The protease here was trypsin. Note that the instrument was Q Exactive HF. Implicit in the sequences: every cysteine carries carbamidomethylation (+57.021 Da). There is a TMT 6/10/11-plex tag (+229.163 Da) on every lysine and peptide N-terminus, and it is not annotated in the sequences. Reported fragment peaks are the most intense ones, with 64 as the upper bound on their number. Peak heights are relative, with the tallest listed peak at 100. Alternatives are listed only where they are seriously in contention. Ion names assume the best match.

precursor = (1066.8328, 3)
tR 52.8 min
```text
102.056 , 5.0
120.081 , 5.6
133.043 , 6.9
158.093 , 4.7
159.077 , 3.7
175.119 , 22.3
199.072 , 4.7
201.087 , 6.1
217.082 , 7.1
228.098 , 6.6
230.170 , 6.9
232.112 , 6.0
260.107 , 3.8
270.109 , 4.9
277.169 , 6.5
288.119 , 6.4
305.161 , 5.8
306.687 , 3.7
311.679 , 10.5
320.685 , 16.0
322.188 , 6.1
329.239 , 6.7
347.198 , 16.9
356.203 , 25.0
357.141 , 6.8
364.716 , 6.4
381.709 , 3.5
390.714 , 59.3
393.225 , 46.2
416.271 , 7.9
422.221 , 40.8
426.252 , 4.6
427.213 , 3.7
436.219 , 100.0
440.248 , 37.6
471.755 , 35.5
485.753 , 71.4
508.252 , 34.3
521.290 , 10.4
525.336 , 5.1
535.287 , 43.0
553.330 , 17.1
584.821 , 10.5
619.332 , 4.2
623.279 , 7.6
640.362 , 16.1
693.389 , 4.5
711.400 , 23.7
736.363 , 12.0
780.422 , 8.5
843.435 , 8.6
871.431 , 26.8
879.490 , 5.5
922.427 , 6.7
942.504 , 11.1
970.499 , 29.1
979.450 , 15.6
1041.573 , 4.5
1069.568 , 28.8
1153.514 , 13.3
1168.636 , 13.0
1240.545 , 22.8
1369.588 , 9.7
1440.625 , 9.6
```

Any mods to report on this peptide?
No modification to report.

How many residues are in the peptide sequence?
29 amino acid residues.

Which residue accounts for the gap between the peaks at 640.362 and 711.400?
That is a gap of 71.038, so it matches alanine (A) (residue mass 71.037).

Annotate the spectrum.
y1: 175.119
y2: 322.188
y3: 393.225
y4: 508.252
y5: 623.279
y6: 736.363
y8: 922.427
y9: 979.450
y11: 1153.514
y12: 1240.545
y13: 1369.588
y14: 1440.625
b1: 329.239
b2: 416.271
b3: 553.330
b3²⁺: 277.169
b4: 640.362
b4²⁺: 320.685
b5: 711.400
b5²⁺: 356.203
b6: 871.431
b6²⁺: 436.219
b7: 970.499
b7²⁺: 485.753
b8: 1069.568
b8²⁺: 535.287
b9: 1168.636
b9²⁺: 584.821
y1-NH3: 158.093
y2-NH3: 305.161
b4-H2O²⁺: 311.679
b5-H2O: 693.389
b5-H2O²⁺: 347.198
b6-H2O²⁺: 427.213
b10-H2O²⁺: 619.332
a3: 525.336
a6: 843.435
a7: 942.504
a8: 1041.573
internal SA: 159.077
internal ES-H2O: 199.072
internal EA: 201.087
internal ES: 217.082
internal CV-CO: 232.112
internal CV: 260.107
internal GTE-H2O: 270.109
internal GTE: 288.119
imm E: 102.056
imm F: 120.081
imm C(cam): 133.043
tag ion: 230.170

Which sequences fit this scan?
VSHSACVVVSGTESEAESSSGGELDDAFR
Chance of being right: 0.99

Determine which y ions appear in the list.
y1, y2, y3, y4, y5, y6, y8, y9, y11, y12, y13 and y14.

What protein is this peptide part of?
Obscurin (Obscn, A2AAJ9), residues 5929 to 5957.

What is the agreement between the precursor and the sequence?
Calc. m/z 1066.8280, error +4.5 ppm.

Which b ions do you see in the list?
b1, b2, b3, b4, b5, b6, b7, b8 and b9.